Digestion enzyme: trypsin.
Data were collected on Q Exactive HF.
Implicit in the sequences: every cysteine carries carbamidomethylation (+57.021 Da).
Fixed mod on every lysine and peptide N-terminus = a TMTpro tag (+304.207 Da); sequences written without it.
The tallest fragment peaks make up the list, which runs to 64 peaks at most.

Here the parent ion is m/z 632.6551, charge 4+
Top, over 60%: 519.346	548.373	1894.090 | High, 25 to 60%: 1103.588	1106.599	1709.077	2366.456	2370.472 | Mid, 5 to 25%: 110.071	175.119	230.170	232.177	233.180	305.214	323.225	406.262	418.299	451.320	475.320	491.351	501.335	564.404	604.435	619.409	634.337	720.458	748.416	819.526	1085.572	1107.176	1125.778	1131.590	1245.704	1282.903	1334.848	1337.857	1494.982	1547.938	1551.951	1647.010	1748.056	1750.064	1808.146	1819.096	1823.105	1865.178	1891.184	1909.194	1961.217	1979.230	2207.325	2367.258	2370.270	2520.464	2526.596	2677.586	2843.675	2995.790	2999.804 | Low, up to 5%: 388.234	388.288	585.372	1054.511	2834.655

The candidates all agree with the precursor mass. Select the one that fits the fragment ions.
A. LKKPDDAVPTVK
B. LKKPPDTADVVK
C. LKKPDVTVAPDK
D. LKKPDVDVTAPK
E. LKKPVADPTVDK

Answer: D
Looking at matched b and y ions, we get 5 for A, 4 for B, 6 for C, 12 for D and 4 for E.

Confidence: confident, 99%
Fragment assignments: 305.214: tag ion, 418.299: b1+, 451.320: y1+, 548.373: y2+, 619.409: y3+, 720.458: y4+, 819.526: y5+, 1245.704: y9+, 1282.903: b3+, 1494.982: b5+, 1709.077: b7+, 1808.146: b8+, 1891.184: b9-H2O+, 1909.194: b9+